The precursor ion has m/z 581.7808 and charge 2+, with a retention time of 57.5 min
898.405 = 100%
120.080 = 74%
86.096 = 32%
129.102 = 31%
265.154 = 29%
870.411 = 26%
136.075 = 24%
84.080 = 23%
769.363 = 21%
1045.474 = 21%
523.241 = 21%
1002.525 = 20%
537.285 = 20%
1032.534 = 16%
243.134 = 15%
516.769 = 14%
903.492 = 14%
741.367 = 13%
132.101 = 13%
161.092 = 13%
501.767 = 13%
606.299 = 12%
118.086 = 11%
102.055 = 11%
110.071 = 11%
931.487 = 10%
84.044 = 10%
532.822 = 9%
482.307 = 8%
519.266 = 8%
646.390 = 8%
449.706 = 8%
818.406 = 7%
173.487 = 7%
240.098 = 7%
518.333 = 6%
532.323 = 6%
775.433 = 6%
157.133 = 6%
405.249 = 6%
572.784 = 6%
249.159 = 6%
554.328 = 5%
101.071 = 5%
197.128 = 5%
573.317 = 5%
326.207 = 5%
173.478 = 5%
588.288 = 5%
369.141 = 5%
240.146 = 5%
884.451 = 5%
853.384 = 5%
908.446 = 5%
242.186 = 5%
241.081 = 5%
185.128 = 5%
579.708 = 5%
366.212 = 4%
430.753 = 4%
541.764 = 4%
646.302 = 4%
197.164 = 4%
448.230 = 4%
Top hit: RQYASYEFV
Match confidence: firm
Modifications: none
Error: +1.4 ppm
Explained intensity: 49%
Protein: Cytoplasmic dynein 1 heavy chain 1 (DYNC1H1, Q14204)
Position in protein: 1378-1386
Protein's organism: Homo sapiens
Measured neutral mass: 1161.547 Da
Peak identities: 84.044 -> immonium E-H2O | 101.071 -> immonium Q | 102.055 -> immonium E | 118.086 -> y1+ | 120.080 -> immonium F | 136.075 -> immonium Y | 265.154 -> y2+ | 448.230 -> b3+ | 449.706 -> b7++ | 519.266 -> b4+ | 523.241 -> b8++ | 588.288 -> b5-H2O+ | 606.299 -> b5+ | 741.367 -> a6+ | 769.363 -> b6+ | 870.411 -> a7+ | 898.405 -> b7+ | 1045.474 -> b8+

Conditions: The sample comes from Homo sapiens. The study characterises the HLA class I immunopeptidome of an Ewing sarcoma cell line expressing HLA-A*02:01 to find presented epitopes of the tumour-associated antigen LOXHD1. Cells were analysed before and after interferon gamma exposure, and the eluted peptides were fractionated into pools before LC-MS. Sample conditions: run type: fraction series; strain: SK-N-MC expressing HLA-A*02:01; material: cells; health: Ewing sarcoma; treatment: interferon gamma; dose: 100 IU/mL; time: 24 h; extract: HLA class I peptides (bb7.2 immunoprecipitation); fraction: 10. Prep note: protease digestion skipped. For these measurements the instrument was Orbitrap Fusion and fragmentation was done by HCD.